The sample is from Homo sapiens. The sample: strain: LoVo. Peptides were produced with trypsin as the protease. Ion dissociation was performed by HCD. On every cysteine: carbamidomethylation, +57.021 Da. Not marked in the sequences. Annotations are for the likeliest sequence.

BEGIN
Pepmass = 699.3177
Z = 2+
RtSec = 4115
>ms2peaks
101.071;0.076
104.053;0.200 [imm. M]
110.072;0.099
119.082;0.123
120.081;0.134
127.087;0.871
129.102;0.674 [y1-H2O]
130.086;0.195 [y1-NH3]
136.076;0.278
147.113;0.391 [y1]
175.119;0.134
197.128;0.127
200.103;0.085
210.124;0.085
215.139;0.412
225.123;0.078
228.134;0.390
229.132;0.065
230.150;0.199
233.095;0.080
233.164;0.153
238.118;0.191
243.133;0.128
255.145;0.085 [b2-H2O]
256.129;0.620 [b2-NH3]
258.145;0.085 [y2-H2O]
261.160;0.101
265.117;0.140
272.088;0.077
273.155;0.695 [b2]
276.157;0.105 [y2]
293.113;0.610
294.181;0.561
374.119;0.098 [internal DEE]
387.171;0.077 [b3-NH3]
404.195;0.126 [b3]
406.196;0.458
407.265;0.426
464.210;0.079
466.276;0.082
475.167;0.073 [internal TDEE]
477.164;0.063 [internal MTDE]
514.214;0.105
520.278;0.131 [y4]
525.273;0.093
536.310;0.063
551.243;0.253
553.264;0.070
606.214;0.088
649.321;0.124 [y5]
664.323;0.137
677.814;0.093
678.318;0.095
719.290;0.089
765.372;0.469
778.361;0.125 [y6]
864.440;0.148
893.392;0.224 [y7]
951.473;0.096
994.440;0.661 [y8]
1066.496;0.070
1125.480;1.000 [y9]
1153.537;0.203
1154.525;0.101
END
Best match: [Carbamyl]-TKMTDEEIMEK (prob. 0.99)
PTMs: carbamylation on the N-terminus
Calculated mass: 1396.6214 Da
Mass error: -0.4 ppm
Backbone bonds with an ion: 8 of 10
Source protein: Serine/threonine-protein kinase PAK 2 (PAK2, Q13177)
Protein positions: 225-235
Taxon: Homo sapiens
Measured neutral mass: 1396.621 Da